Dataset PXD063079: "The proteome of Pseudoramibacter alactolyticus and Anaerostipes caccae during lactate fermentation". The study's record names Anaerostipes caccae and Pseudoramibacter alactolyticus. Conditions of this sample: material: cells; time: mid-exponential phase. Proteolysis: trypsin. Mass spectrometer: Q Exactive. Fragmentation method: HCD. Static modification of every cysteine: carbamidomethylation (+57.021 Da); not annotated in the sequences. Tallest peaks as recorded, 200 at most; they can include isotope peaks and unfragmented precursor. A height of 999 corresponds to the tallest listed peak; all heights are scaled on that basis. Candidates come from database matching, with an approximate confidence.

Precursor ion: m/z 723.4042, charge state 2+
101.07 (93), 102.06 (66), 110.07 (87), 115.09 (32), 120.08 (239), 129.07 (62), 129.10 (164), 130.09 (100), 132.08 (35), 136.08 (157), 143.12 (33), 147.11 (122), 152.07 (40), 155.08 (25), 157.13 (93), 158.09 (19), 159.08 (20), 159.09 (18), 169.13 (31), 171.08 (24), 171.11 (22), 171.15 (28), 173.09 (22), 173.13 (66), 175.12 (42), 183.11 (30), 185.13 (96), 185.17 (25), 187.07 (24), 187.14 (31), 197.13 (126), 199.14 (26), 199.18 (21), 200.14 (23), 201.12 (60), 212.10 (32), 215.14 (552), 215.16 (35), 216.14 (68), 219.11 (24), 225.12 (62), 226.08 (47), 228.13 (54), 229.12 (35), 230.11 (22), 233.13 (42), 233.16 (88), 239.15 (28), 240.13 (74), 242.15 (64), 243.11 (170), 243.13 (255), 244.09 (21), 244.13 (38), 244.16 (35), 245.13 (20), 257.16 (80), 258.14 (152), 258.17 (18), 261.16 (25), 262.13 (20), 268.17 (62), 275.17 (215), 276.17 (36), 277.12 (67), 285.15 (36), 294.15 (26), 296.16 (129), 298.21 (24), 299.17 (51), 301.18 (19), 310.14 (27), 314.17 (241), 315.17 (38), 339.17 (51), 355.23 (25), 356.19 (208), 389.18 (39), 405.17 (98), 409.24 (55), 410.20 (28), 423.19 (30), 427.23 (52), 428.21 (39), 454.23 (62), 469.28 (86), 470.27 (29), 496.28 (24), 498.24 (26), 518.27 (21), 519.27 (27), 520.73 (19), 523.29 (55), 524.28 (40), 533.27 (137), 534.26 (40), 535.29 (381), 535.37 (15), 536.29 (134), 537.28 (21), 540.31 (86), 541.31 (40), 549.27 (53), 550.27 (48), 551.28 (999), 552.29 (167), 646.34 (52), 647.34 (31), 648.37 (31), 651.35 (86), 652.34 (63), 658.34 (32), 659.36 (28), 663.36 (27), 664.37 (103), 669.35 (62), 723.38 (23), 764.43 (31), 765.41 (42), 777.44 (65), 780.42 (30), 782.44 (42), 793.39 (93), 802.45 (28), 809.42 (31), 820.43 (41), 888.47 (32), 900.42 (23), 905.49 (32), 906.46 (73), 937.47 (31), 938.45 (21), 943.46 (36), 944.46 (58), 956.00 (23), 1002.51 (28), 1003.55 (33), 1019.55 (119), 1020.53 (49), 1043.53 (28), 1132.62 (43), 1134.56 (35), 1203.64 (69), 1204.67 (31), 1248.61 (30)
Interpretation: EIALNQLIP[+15.9949]YQK
How sure: 0.50
Alternative assignments: something else, probability 0.50
Fragment ions: 101.07 [imm(Q)] | 102.06 [a1] | 129.10 [y1-18] | 130.09 [y1-17] | 136.08 [imm(Y)] | 147.11 [y1] | 157.13 [IA-28 internal] | 185.13 [IA internal] | 200.14 [LN-28 internal] | 215.14 [a2] | 216.14 [a2 M+1] | 225.12 [b2-18] | 228.13 [LN internal] | 242.15 [QL internal] | 243.11 [NQ internal] | 243.13 [b2] | 244.13 [b2 M+1] | 257.16 [y2-18] | 258.14 [y2-17] | 258.17 [y2-18 M+1] | 275.17 [y2] | 276.17 [y2 M+1] | 277.12 [P[+15.9949]Y internal] | 296.16 [b3-18] | 298.21 [IAL internal] | 299.17 [ALN internal] | 314.17 [b3] | 315.17 [b3 M+1] | 355.23 [QLI internal] | 356.19 [LNQ internal] | 409.24 [b4-18] | 427.23 [ALNQ internal] | 523.29 [b5-18] | 533.27 [y4-18] | 534.26 [y4-17] | 551.28 [y4] | 552.29 [y4 M+1] | 651.35 [b6-18] | 652.34 [b6-17] | 664.37 [y5] | 669.35 [b6] | 764.43 [b7-18] | 765.41 [b7-17] | 777.44 [y6] | 782.44 [b7] | 888.47 [y7-17] | 1002.51 [y8-17] | 1019.55 [y8] | 1132.62 [y9]